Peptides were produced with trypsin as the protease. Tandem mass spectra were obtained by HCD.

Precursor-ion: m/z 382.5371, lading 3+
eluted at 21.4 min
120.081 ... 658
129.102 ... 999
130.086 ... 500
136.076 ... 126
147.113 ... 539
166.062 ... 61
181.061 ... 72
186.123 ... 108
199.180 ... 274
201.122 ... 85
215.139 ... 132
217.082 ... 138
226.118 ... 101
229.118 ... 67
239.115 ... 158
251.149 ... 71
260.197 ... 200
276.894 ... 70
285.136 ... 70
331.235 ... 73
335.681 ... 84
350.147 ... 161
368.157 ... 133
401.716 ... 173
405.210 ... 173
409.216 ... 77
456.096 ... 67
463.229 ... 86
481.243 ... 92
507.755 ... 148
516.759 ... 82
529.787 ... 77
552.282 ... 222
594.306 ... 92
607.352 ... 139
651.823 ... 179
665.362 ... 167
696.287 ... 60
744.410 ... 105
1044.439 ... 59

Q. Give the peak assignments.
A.
120.081 → immonium F
129.102 → y1-H2O
130.086 → y1-NH3
147.113 → y1
215.139 → a2
239.115 → int. TH
251.149 → int. HL
350.147 → int. ETH-H2O
368.157 → int. ETH
401.716 → y7²⁺
405.210 → y4
463.229 → b4-H2O
481.243 → b4
507.755 → y9-H2O²⁺
516.759 → y9²⁺
552.282 → y5
665.362 → y6

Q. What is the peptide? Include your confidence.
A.
- LETHLFSGNK (confidence 99%)

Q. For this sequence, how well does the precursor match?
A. We calculate m/z 382.5365, so the error is +1.6 ppm.

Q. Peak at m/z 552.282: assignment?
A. m/z 552.282 is due to y5, that is, the last 5 residues (FSGNK), charge 1+.